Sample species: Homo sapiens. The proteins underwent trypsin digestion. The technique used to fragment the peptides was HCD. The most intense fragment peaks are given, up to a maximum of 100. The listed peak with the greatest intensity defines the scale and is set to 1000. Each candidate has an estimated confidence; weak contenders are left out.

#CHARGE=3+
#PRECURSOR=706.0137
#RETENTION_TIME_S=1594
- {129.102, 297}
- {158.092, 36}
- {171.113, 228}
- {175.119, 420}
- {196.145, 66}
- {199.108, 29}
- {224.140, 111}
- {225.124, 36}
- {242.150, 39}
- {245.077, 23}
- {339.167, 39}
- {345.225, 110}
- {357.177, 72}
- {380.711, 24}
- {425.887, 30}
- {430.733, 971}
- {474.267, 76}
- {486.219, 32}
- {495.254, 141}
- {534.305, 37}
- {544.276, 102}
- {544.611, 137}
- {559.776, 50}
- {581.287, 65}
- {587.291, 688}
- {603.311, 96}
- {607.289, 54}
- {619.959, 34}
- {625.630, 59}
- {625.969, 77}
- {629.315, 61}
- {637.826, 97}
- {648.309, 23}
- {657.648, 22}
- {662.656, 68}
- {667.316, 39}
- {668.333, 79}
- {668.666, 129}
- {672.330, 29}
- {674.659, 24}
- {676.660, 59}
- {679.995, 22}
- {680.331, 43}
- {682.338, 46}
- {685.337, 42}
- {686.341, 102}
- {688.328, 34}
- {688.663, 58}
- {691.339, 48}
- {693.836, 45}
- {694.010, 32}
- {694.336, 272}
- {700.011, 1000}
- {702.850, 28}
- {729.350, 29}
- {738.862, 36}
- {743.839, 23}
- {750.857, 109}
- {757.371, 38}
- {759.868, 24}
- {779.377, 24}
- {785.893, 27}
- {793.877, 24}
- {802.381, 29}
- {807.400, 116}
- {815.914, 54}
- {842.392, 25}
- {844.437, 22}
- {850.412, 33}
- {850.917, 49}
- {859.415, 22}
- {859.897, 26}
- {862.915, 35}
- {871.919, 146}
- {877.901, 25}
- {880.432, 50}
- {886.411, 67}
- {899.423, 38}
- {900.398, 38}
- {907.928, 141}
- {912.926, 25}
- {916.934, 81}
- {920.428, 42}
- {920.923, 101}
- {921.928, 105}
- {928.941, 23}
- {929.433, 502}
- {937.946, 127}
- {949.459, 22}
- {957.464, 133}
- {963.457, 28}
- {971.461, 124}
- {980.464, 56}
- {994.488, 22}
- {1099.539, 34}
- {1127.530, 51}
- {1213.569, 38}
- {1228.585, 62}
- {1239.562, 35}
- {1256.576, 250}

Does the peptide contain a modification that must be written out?
Yes, the peptide is modified: acetylation on the N-terminus.

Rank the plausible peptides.
[+42.0106]-AKDELNEREETREEAVR, probability 99%

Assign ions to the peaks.
158.092: y1-NH3, 171.113: AV internal, 175.119: y1, 224.140: b2-H2O, 225.124: b2-NH3, 242.150: b2, 245.077: DE internal, 339.167: b3-H2O, 345.225: y3, 357.177: b3, 430.733: y7^2+, 474.267: y4, 486.219: b4, 495.254: y8^2+, 559.776: y9^2+, 587.291: y14^3+, 603.311: y5, 625.630: y15^3+, 625.969: y15^3+ isotope, 629.315: y10-NH3^2+, 637.826: y10^2+, 668.333: y16^3+, 668.666: y16^3+ isotope, 693.836: y11-NH3^2+, 700.011: p-H2O^3+, 750.857: y12-NH3^2+, 757.371: b12^2+, 807.400: y13-NH3^2+, 815.914: y13^2+, 842.392: b7, 871.919: y14-NH3^2+, 877.901: b14-NH3^2+, 880.432: y14^2+, 886.411: b14^2+, 912.926: b15-H2O^2+, 921.928: b15^2+, 928.941: y15-H2O^2+, 929.433: y15-NH3^2+, 937.946: y15^2+, 971.461: b16^2+, 1099.539: a9, 1127.530: b9, 1228.585: a10, 1256.576: b10